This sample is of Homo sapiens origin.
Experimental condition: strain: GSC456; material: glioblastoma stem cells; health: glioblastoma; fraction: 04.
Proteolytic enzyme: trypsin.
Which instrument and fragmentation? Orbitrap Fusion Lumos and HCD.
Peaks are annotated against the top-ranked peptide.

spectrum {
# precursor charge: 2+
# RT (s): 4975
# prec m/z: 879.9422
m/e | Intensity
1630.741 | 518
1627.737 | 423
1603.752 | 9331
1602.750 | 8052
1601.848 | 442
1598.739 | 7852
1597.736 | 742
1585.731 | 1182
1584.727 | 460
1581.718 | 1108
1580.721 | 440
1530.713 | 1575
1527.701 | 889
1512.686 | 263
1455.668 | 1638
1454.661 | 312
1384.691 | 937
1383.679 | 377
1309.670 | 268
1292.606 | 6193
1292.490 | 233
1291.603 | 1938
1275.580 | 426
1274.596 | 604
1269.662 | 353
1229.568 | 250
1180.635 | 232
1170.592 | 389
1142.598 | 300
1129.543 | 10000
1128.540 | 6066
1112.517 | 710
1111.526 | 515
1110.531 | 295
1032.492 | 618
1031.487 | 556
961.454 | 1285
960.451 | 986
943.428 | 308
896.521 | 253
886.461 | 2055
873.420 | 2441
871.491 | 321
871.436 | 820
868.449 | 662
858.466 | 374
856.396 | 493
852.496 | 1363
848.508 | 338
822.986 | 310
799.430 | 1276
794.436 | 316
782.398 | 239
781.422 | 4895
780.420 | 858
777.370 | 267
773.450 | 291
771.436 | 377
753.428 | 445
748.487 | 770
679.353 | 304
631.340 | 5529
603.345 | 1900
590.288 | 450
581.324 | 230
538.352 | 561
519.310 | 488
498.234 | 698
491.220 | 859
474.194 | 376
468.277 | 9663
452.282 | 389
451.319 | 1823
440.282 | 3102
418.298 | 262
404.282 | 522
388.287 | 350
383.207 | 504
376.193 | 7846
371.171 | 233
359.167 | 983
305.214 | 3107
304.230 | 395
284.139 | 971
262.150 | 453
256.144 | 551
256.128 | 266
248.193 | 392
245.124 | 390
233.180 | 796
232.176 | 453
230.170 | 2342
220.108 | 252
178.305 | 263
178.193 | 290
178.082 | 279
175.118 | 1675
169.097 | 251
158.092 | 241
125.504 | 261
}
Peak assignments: 468.277 b1+; 376.193 y3+; 1128.540 y10+; 631.340 b2+; 781.422 b4-H2O+; 305.214 tag ion; 440.282 a1+; 873.420 y7+; 886.461 b5+; 1291.603 y11+; 603.345 a2+; 175.118 y1+; 799.430 b4+; 960.451 y8+; 359.167 y3-NH3+; 284.139 int PW; 491.220 y4+; 498.234 int PWVD; 868.449 b5-H2O+; 1032.492 y9+ iso1; 1031.487 y9+; 256.144 int PW-CO; 383.207 int PWV; 856.396 y7-NH3+; 262.150 y2+; 590.288 y5+; 245.124 y2-NH3+; 771.436 a4+; 1383.679 b9+; 474.194 y4-NH3+; 858.466 a5+; 943.428 y8-NH3+; 1110.531 y10-H2O+; 256.128 int PAS; 169.097 int PA; 158.092 y1-NH3+; 371.171 int SPW
Candidates, best first:
* (tmtpro)-YYPASPWVDNSR, near certain
PTMs: a TMTpro tag on the N-terminus; Elemental formula: C75[13C]7H116N18[15N]2O23; Calculated monoisotopic mass: 1757.8698 Da; Mass error: +0.0 ppm; Cleavages seen: 10 of 11; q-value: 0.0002; Protein match: Voltage-dependent calcium channel subunit alpha-2/delta-1 (CACNA2D1, P54289); Residues: 217-228; Species: Homo sapiens; Observed mass: 1757.870 Da